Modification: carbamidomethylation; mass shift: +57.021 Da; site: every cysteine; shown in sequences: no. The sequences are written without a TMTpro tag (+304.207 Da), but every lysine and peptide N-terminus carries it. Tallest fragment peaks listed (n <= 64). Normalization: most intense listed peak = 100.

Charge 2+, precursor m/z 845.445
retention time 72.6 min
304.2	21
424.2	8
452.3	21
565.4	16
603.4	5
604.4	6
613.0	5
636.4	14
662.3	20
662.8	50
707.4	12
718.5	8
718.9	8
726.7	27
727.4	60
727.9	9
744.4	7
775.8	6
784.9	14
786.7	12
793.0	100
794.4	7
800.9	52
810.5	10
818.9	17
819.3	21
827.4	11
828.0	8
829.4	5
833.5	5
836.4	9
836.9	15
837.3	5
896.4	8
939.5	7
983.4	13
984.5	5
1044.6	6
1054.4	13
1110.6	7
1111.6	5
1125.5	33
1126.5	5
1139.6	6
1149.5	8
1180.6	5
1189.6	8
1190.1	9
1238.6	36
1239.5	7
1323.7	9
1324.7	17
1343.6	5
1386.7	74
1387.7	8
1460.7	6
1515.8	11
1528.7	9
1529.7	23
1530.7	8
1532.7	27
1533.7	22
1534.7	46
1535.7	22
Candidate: FIAASYSINDER (secure)
Modifications: only the fixed ones; Molecular formula: C69[13C]7H117N17[15N]2O24; Theoretical neutral mass: 1688.8694 Da; Explained intensity: 32%; Protein match: Glutamate-binding protein of ABC transporter system (KY5_5909c, A0A291QHD0); Protein positions: 101-112; Organism: Streptomyces formicae; Measured neutral mass: 1688.875 Da; Residues whose order the peaks leave open: Y6-S7, I8-D10
Fragment annotation: 304.2 -> y2; 896.4 -> y7; 983.4 -> y8; 1054.4 -> y9; 1125.5 -> y10; 1238.6 -> y11; 452.3 -> b1; 565.4 -> b2; 636.4 -> b3; 707.4 -> b4; 794.4 -> b5; 1044.6 -> b7; 1386.7 -> b10; 1515.8 -> b11; 939.5 -> b6-H2O; 1139.6 -> b8-H2O; 424.2 -> a1; 836.4 -> precursor-H2O^2; 984.5 -> y8 M+1; 1126.5 -> y10 M+1; 1239.5 -> y11 M+1; 1387.7 -> b10 M+1

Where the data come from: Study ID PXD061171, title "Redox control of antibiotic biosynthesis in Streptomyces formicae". Species: Streptomyces formicae. Sample conditions: material: whole-cell biomass; medium: SFM agar; time: 5 days growth. Digestion: trypsin. Acquisition: CID on Orbitrap Eclipse. Fragments were measured at unit resolution, so match them within 0.5 m/z.